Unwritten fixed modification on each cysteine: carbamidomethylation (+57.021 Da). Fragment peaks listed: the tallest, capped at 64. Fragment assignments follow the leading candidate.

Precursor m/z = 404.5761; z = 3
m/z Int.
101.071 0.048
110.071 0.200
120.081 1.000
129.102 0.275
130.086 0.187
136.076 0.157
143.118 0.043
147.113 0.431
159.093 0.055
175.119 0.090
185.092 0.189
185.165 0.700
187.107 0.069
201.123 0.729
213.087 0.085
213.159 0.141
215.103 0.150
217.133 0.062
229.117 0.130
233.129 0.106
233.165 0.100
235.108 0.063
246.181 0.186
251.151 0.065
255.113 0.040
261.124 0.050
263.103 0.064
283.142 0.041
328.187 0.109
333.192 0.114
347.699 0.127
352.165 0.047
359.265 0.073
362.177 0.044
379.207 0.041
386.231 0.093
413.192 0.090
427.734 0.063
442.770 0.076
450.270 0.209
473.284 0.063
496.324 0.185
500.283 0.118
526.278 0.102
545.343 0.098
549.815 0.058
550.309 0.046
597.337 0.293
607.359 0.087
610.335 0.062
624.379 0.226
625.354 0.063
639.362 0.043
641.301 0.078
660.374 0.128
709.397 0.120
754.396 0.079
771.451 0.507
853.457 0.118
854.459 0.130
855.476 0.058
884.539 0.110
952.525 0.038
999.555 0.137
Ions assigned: 147.113 (y1 +K), 246.181 (y2 +V), 359.265 (y3 +I), 496.324 (y4 +H), 624.379 (y5 +Q), 771.451 (y6 +F), 386.231 (y6^2), 884.539 (y7 +L), 442.770 (y7^2), 999.555 (y8 +D), 500.283 (y8^2), 549.815 (y9^2 +V), 213.159 (b2 +IV), 328.187 (b3 +D), 853.457 (b7), 129.102 (y1-H2O), 130.086 (y1-NH3), 607.359 (y5-NH3), 185.165 (a2), 187.107 (int(VD-CO)), 201.123 (int(DL-CO)), 215.103 (int(VD)), 229.117 (int(DL)), 251.151 (int(HI)), 379.207 (int(QHI)), 413.192 (int(FQH)), 526.278 (int(LFQH)), 101.071 (imm Q), 110.071 (imm H), 120.081 (imm F)
Interpretation: IVDLFQHIVK, probability 99%
Mods: none | Molecular formula: C58H94N14O14 | Mass error: -0.8 ppm | Matched intensity: 68% | Bond coverage: 9 of 9 | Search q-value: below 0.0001

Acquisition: enzyme=trypsin. Acquired on Orbitrap Exploris 480 with HCD.